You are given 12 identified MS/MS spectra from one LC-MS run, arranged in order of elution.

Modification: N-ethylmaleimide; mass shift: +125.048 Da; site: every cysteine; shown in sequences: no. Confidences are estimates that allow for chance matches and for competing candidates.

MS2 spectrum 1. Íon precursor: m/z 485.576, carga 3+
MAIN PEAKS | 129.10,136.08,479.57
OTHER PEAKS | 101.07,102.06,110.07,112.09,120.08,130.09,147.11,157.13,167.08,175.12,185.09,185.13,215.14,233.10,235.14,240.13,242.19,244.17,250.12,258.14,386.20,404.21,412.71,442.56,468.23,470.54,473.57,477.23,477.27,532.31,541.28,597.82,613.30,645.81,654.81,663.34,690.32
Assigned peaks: {"imm Q": 101.07, "a1+": 102.06, "y1-H2O+": 129.10, "y1-NH3+": 130.09, "imm Y": 136.08, "y1+": 147.11, "a2+": 233.10, "internal IK": 242.19, "y2-H2O+": 258.14, "y3-H2O+": 386.20, "y3+": 404.21, "y6++": 412.71, "y10+++": 442.56, "y7-H2O++": 468.23, "y7++": 477.23, "precursor-H2O+++": 479.57, "y4+": 532.31, "y8++": 541.28, "y9++": 597.82, "b5-H2O+": 613.30, "b10-H2O++": 645.81, "b10++": 654.81, "y10++": 663.34}
Proposed peptide: EMIKEYEKQEK, 99%
Modified residues: none; Molecular formula: C63H103N15O22S; Backbone bonds with an ion: 8 of 10; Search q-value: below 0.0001

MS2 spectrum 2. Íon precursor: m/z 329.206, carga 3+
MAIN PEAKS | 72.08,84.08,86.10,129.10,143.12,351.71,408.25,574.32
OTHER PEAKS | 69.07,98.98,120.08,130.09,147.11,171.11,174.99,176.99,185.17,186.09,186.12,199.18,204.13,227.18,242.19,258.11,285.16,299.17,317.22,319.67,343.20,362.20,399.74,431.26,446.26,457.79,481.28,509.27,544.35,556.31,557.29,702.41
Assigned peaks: {"imm V": 72.08, "imm K-NH3": 84.08, "imm L/I": 86.10, "y1-H2O+": 129.10, "y1-NH3+": 130.09, "a2+": 143.12, "y1+": 147.11, "b2+": 171.11, "y2-H2O+": 186.12, "y2+": 204.13, "internal IK": 242.19, "internal QE": 258.11, "y3+": 317.22, "y6-NH3++": 343.20, "y6++": 351.71, "y7-NH3++": 399.74, "y7++": 408.25, "y4+": 446.26, "y8++": 457.79, "y5-H2O+": 556.31, "y5-NH3+": 557.29, "y5+": 574.32, "y6+": 702.41}
Proposed peptide: AVIKQELGK, 99%
Modified residues: none; Molecular formula: C44H80N12O13; Backbone bonds with an ion: 8 of 8; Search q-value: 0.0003

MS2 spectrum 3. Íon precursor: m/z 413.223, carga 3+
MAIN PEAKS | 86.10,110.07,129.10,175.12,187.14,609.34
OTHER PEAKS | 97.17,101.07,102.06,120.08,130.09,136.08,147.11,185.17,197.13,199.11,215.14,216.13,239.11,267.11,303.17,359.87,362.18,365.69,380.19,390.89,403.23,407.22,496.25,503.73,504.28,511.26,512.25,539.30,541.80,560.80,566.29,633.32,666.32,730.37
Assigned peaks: {"imm L/I": 86.10, "imm E": 102.06, "imm H": 110.07, "y1+": 175.12, "internal TL-CO": 187.14, "internal TL-H2O": 197.13, "internal TL": 215.14, "a2+": 239.11, "b2+": 267.11, "b5++": 303.17, "b3-H2O+": 362.18, "y6++": 365.69, "b3+": 380.19, "y3+": 403.23, "precursor-H2O+++": 407.22, "y4+": 504.28, "y9-H2O++": 541.80, "y5+": 633.32, "y6+": 730.37}
Proposed peptide: HELKPETLDR, 99%
Modified residues: none; Molecular formula: C53H88N16O18; Backbone bonds with an ion: 7 of 9; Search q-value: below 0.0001; Species: Drosophila melanogaster

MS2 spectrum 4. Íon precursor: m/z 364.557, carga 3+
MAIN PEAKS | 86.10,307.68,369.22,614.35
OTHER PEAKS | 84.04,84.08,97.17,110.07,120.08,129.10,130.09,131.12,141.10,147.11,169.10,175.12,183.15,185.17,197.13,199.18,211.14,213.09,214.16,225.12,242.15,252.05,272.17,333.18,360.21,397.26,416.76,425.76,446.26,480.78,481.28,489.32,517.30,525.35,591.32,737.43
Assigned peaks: {"imm Q-NH3": 84.04, "imm K-NH3": 84.08, "imm L/I": 86.10, "imm H": 110.07, "y1-H2O+": 129.10, "y1-NH3+": 130.09, "y1+": 147.11, "internal PD": 213.09, "a2+": 214.16, "b2-NH3+": 225.12, "b2+": 242.15, "y6-H2O++": 360.21, "y6++": 369.22, "y3+": 397.26, "y7-H2O++": 416.76, "y7++": 425.76, "y8-H2O++": 480.78, "y8-NH3++": 481.28, "y4+": 525.35, "internal PDKHL": 591.32, "y6+": 737.43}
Proposed peptide: LQLPDKHLK, 99%
Modified residues: none; Molecular formula: C50H86N14O13; Backbone bonds with an ion: 5 of 8; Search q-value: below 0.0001; Species: Drosophila melanogaster
Likely also present: LPAIGEK, charge 2, m/z 364.22; its peaks: b2+ 211.14, y3+ 333.18, y4+ 446.26, y5+ 517.30, y6+ 614.35

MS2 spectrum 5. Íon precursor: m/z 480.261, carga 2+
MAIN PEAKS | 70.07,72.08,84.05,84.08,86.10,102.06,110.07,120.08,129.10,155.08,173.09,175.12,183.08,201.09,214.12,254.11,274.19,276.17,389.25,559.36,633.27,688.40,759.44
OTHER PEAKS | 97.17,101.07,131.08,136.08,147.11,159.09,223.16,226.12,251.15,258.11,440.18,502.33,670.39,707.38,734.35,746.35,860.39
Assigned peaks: {"imm E-H2O": 84.05, "imm L/I": 86.10, "a1+": 102.06, "a2+": 173.09, "y1+": 175.12, "b2-H2O+": 183.08, "b2+": 201.09, "b3-H2O+": 254.11, "internal AEG": 258.11, "y2+": 276.17, "y3+": 389.25, "b5-H2O+": 440.18, "y4+": 502.33, "y5+": 559.36, "y6-H2O+": 670.39, "y6+": 688.40, "y7+": 759.44}
Proposed peptide: EAAEGLLTR, 99%
Modified residues: none; Molecular formula: C40H70N12O15; Backbone bonds with an ion: 7 of 8; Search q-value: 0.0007

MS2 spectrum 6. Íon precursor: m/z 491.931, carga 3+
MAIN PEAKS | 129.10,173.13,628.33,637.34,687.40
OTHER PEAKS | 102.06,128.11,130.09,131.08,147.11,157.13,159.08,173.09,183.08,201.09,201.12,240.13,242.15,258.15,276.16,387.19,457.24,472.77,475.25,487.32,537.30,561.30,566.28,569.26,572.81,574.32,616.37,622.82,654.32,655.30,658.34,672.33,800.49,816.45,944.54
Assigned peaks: {"imm E": 102.06, "y1-H2O+": 129.10, "y1-NH3+": 130.09, "y1+": 147.11, "internal EA-CO": 173.09, "a2+": 173.13, "internal EA-H2O": 183.08, "internal EA": 201.09, "b2+": 201.12, "y2-H2O+": 258.15, "y2+": 276.16, "y3-NH3+": 387.19, "y4-H2O+": 457.24, "y8++": 472.77, "y4+": 475.25, "y9++": 537.30, "y10++": 572.81, "y5+": 574.32, "y11-H2O++": 628.33, "y11++": 637.34, "b6+": 658.34, "y6+": 687.40, "y7+": 816.45, "y8+": 944.54}
Proposed peptide: SIEAEKELVAQEK, 99%
Modified residues: none; Molecular formula: C63H108N16O24; Backbone bonds with an ion: 10 of 12; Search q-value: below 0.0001

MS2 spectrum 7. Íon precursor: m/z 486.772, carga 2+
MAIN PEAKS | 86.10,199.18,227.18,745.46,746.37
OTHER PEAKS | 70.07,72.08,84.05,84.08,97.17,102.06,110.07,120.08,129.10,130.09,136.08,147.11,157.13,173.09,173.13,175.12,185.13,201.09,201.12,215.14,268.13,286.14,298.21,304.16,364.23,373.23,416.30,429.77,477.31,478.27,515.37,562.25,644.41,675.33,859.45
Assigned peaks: {"imm E-H2O": 84.05, "imm L/I": 86.10, "imm E": 102.06, "internal LA-CO": 157.13, "y1+": 175.12, "internal LA": 185.13, "a2+": 199.18, "b2+": 227.18, "b3+": 298.21, "y2+": 304.16, "y4+": 562.25, "y5+": 675.33, "y6+": 746.37, "y7+": 859.45}
Proposed peptide: LLAIEEER, 99%
Modified residues: none; Molecular formula: C42H73N11O15; Backbone bonds with an ion: 6 of 7; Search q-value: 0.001; Species: Drosophila melanogaster
Likely also present: LLTEVLKR, charge 2, m/z 486.32; its peaks: y3+ 416.30, y4+ 515.37, y5+ 644.41, y6+ 745.46

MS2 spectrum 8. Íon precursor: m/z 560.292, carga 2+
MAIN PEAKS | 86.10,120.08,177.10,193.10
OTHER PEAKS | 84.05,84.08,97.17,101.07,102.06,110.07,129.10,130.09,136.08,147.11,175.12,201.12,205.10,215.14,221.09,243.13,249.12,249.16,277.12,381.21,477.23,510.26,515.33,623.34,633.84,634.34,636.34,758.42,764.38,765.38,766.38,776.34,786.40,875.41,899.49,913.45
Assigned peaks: {"imm E-H2O": 84.05, "imm K-NH3": 84.08, "imm L/I": 86.10, "imm E": 102.06, "y1-H2O+": 129.10, "y1-NH3+": 130.09, "imm Y": 136.08, "y1+": 147.11, "a2+": 193.10, "b2+": 221.09, "y3+": 381.21, "internal YLEA": 477.23, "y4+": 510.26, "y5+": 623.34, "y6+": 786.40, "y7+": 899.49}
Proposed peptide: GYIYLEAYK, 99%
Modified residues: none; Molecular formula: C55H78N10O15; Backbone bonds with an ion: 6 of 8; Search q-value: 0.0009; Species: Drosophila melanogaster

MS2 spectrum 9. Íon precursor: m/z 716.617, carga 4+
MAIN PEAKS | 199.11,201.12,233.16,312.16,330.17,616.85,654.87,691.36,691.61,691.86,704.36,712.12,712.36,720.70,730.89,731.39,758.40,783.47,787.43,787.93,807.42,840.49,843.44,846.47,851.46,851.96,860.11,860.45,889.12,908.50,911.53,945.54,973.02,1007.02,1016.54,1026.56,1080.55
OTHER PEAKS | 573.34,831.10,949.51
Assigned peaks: {"b2+": 199.11, "y5+": 573.34, "y13++": 654.87, "y27++++": 691.36, "y27++++ 13C": 691.61, "y27++++ 13C2": 691.86, "b7+": 704.36, "precursor-H2O++++": 712.12, "precursor-NH3++++": 712.36, "y21+++": 720.70, "y22+++": 758.40, "y7+": 783.47, "y23+++": 807.42, "y24+++": 831.10, "y8+": 840.49, "y25+++": 860.11, "y25+++ 13C": 860.45, "y26+++": 889.12, "y9+": 911.53, "y20++": 1007.02, "y10+": 1026.56, "y21++": 1080.55}
Proposed peptide: TPSSAFIFGSTDKSEPGKDAGPLANLQK, 90%
Modified residues: none; Molecular formula: C126H199N33O43; Backbone bonds with an ion: 14 of 27; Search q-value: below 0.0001; Species: Drosophila melanogaster

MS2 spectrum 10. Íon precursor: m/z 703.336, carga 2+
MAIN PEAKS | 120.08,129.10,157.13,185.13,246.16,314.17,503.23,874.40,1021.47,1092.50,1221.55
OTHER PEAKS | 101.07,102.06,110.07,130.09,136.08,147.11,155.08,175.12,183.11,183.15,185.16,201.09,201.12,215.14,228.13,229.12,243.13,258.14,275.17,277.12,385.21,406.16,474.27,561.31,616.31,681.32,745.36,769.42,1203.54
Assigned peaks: {"imm Q": 101.07, "imm E": 102.06, "imm F": 120.08, "y1-H2O+": 129.10, "y1-NH3+": 130.09, "y1+": 147.11, "a2+": 157.13, "b2+": 185.13, "internal EA": 201.09, "internal IE-CO": 215.14, "internal IE": 243.13, "y2-NH3+": 258.14, "y2+": 275.17, "internal FE": 277.12, "b3+": 314.17, "b4+": 385.21, "internal FEE": 406.16, "y3+": 503.23, "y4+": 616.31, "y5+": 745.36, "y6+": 874.40, "y7+": 1021.47, "y8+": 1092.50, "y9-H2O+": 1203.54, "y9+": 1221.55}
Proposed peptide: AIEAFEEICQK, 99%
Modified residues: only the fixed ones; Molecular formula: C62H96N14O21S; Backbone bonds with an ion: 9 of 10; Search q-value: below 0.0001; Species: Drosophila melanogaster

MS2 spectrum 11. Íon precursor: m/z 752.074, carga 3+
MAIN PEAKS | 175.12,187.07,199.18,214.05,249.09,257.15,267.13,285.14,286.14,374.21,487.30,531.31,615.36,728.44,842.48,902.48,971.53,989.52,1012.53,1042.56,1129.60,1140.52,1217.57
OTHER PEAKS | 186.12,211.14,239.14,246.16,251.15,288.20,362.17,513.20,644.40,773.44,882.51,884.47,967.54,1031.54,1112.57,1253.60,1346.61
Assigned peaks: {"y1+": 175.12, "b2+": 187.07, "y2+": 246.16, "b3+": 286.14, "y3+": 374.21, "y4+": 487.30, "y5+": 615.36, "y6+": 728.44, "y7+": 842.48, "b8+": 884.47, "y8+": 971.53, "b9+": 1012.53, "b19-H2O++": 1031.54, "y9+": 1042.56, "y10-NH3+": 1112.57, "y10+": 1129.60}
Proposed peptide: GEVLDKLEQLSAENLQLQAR, 99%
Modified residues: none; Molecular formula: C96H164N28O34; Backbone bonds with an ion: 14 of 19; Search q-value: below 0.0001; Species: Drosophila melanogaster

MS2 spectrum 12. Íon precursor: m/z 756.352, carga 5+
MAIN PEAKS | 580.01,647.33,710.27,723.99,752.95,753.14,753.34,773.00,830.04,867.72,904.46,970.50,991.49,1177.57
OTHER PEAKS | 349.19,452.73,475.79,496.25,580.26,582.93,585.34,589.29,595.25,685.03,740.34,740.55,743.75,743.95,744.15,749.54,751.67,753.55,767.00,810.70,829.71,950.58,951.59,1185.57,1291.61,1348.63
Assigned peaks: {"y7++": 452.73, "y8++": 496.25, "b15+++": 582.93, "y4+": 585.34, "y9++": 589.29, "b5+": 595.25, "b6+": 710.27, "b18+++": 723.99, "precursor-NH3^5": 752.95, "precursor-NH3^5 13C": 753.14, "precursor-NH3^5 13C2": 753.34, "precursor-NH3^5 13C3": 753.55, "b19+++": 773.00, "b20+++": 810.70, "b21+++": 829.71, "b21+++ 13C": 830.04, "b22+++": 867.72, "y7+": 904.46, "y8+": 991.49, "y9+": 1177.57, "y10+": 1291.61, "y11+": 1348.63}
Proposed peptide: HNDLDDVGKDVYHHTFFEM(ox)LGNWSFGDYFKK, 90%
Modified residues: oxidation on M19; Molecular formula: C174H237N43O51S; Backbone bonds with an ion: 11 of 30; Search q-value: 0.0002

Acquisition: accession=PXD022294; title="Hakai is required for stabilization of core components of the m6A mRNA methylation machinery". The sample originates from Drosophila melanogaster. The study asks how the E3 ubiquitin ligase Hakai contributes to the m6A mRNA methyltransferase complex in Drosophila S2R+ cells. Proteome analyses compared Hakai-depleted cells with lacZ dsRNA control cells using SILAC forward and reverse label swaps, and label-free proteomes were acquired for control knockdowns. Recorded for this sample: strain: S2R+; material: cells; genotype: control knockdown (lacZ dsRNA). Digestion enzyme: trypsin. Spectra from Q Exactive Plus, fragmentation method HCD.